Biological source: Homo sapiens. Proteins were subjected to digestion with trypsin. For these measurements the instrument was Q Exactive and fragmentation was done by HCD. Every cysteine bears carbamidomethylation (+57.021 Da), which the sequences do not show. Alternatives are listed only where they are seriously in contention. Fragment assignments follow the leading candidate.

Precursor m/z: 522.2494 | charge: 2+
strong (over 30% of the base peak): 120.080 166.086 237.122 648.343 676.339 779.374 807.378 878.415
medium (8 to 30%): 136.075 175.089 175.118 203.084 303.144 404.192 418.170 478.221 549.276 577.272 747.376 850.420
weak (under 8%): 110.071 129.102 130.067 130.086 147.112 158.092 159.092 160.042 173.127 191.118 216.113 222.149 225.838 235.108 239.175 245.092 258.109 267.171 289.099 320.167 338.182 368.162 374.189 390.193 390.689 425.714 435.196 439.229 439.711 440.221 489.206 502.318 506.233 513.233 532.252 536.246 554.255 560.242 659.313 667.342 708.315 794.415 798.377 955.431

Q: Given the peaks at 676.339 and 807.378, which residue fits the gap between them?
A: Gap of 131.039 observed, consistent with residue mass 131.040 for methionine (M).

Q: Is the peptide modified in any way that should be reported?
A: None.

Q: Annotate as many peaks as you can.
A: y1 +F at 166.09; y2 +A at 237.12; y3 +M at 368.16; b2 +YR at 320.17; b3 +D at 435.20; b4 +A at 506.23; b5 +A at 577.27; b6 +V at 676.34; b7 +M at 807.38; b7 2+ at 404.19; b8 +A at 878.42; b8 2+ at 439.71; b2-NH3 at 303.14; b3-NH3 at 418.17; b4-NH3 at 489.21; b5-NH3 at 560.24; b6-NH3 at 659.31; a5 at 549.28; a6 at 648.34; a8 at 850.42; int. MA-CO at 175.09; int. MA at 203.08; int. DAA at 258.11; imm. F at 120.08; imm. Y at 136.08

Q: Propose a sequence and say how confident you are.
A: {"YRDAAVMAF": "99%"}

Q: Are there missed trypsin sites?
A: The missed-cleavage count is 1, with no cut after R2.

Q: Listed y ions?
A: y1, y2 and y3.

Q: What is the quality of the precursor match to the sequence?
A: By calculation the m/z is 522.2526, which means an error of -6.1 ppm.

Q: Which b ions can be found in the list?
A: b2, b3, b4, b5, b6, b7 and b8.